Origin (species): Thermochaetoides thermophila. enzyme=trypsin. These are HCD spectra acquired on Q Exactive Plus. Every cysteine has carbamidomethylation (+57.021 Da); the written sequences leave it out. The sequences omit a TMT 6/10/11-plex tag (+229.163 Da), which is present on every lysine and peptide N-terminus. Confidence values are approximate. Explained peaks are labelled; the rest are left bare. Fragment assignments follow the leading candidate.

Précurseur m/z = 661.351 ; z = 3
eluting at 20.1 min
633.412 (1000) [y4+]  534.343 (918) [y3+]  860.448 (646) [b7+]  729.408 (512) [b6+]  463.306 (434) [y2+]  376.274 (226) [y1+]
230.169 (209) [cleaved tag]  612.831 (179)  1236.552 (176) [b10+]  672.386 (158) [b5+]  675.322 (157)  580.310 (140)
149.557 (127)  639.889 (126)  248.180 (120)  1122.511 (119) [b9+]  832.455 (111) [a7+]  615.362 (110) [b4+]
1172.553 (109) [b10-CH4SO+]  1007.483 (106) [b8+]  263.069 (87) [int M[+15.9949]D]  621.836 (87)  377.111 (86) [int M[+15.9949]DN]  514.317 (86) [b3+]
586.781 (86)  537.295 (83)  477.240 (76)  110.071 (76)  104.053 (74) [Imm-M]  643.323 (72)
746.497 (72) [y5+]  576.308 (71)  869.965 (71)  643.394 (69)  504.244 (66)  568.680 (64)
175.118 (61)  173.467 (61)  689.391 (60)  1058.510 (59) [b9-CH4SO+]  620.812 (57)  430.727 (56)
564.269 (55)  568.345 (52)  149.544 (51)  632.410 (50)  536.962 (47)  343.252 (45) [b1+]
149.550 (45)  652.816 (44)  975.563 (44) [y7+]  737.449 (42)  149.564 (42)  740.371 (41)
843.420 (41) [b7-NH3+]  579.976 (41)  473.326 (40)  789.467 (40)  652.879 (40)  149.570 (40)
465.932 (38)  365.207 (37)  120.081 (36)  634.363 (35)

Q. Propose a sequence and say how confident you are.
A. IGNTGGMM[+15.9949]DNIVASK [almost certain, 99%]

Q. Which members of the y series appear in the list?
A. y1, y2, y3, y4, y5 and y7.

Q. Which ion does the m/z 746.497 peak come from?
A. m/z 746.497 = y5+; the last 5 residues (IVASK), charge 1+.

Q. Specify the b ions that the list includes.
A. b1, b3, b4, b5, b6, b7, b8, b9 and b10.

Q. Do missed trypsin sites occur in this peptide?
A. No missed cleavages.